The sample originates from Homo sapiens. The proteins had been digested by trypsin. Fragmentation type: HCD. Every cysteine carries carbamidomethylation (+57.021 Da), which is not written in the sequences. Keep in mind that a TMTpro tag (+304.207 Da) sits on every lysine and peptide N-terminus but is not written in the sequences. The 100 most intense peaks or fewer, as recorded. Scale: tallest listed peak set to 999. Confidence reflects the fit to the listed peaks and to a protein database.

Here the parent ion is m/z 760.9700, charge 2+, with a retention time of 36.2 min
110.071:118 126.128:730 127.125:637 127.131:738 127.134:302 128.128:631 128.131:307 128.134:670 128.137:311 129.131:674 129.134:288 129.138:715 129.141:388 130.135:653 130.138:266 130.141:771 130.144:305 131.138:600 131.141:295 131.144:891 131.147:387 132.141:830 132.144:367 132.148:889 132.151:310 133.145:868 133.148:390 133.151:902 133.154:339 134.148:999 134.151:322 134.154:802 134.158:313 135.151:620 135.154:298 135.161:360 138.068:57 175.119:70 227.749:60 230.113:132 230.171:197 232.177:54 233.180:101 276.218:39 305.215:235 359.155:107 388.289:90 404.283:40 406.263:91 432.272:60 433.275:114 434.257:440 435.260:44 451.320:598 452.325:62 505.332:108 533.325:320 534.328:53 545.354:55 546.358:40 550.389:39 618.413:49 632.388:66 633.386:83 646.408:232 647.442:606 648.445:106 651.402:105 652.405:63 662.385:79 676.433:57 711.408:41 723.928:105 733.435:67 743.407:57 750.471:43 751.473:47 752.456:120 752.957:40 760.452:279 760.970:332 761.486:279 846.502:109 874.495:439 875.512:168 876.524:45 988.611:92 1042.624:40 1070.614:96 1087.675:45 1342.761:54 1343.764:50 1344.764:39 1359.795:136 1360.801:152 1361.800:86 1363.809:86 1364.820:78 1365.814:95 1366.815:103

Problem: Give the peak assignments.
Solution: 451.320 y1 +K, 550.389 y2 +V, 647.442 y3 +P, 988.611 y6 +LNN, 1087.675 y7 +V, 434.257 b1 +E, 533.325 b2 +V, 646.408 b3 +L, 874.495 b5 +NN, 1070.614 b7 +PV, 406.263 a1, 505.332 a2, 618.413 a3, 846.502 a5, 1042.624 a7, 752.456 precursor-NH3++, 760.970 precursor++, 305.215 intact tag, 126.128 reporter, 127.125 reporter, 127.131 reporter, 127.134 reporter, 128.128 reporter, 128.131 reporter, 128.134 reporter, 128.137 reporter, 129.131 reporter, 129.134 reporter, 129.138 reporter, 129.141 reporter, 130.135 reporter, 130.138 reporter, 130.141 reporter, 130.144 reporter, 131.138 reporter, 131.141 reporter, 131.144 reporter, 131.147 reporter, 132.141 reporter, 132.144 reporter, 132.148 reporter, 132.151 reporter, 133.145 reporter, 133.148 reporter, 133.151 reporter, 133.154 reporter, 134.148 reporter, 134.151 reporter, 134.154 reporter, 134.158 reporter, 135.151 reporter, 135.154 reporter, 135.161 reporter, 435.260 b1 13C, 452.325 y1 13C, 534.328 b2 13C, 648.445 y3 13C, 752.957 precursor-NH3++ 13C

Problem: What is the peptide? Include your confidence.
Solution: EVLNNPVK
P(correct): 0.99
Lower-ranked matches: none

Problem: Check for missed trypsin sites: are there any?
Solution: None were missed.